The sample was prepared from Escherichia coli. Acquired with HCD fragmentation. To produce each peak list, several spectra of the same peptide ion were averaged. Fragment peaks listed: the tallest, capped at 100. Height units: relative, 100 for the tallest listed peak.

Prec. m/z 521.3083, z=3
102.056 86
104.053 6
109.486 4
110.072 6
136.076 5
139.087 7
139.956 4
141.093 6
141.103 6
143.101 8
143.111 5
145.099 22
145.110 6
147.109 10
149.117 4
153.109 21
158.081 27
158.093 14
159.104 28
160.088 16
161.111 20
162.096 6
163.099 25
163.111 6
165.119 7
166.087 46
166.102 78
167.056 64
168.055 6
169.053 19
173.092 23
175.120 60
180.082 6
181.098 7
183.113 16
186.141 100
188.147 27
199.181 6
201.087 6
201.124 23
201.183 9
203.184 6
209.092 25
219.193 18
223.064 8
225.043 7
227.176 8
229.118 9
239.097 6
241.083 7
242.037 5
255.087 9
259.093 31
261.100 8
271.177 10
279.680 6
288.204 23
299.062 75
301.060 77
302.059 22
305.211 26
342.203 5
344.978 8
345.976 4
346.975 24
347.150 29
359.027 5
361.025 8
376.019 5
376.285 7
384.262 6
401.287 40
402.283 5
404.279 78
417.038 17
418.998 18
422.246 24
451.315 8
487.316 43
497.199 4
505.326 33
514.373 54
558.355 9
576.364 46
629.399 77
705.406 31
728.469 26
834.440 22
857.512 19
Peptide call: (itraq8)-VTAEEVDILLR, near certain, 99%
Mods: an iTRAQ 8-plex tag on the N-terminus
Chemical formula: C62[13C]7H120N17[15N]O22
Theoretical neutral mass: 1560.9030 Da
Intensity explained: 38%
Cleavages seen: 10 of 10
Source protein: Anaerobic glycerol-3-phosphate dehydrogenase subunit A (glpA, P0A9C0)
Organism: Escherichia coli
Order not fixed by the main ion series: none
Peak assignments:
102.056 imm(E)
158.093 y1-NH3
175.120 y1
271.177 y2-NH3
288.204 y2
305.211 whole tag
342.203 internal DIL
376.285 a1
384.262 y3-NH3
401.287 y3
404.279 b1
487.316 b2-H2O
505.326 b2
514.373 y4
558.355 b3-H2O
576.364 b3
629.399 y5
705.406 b4
728.469 y6
834.440 b5
857.512 y7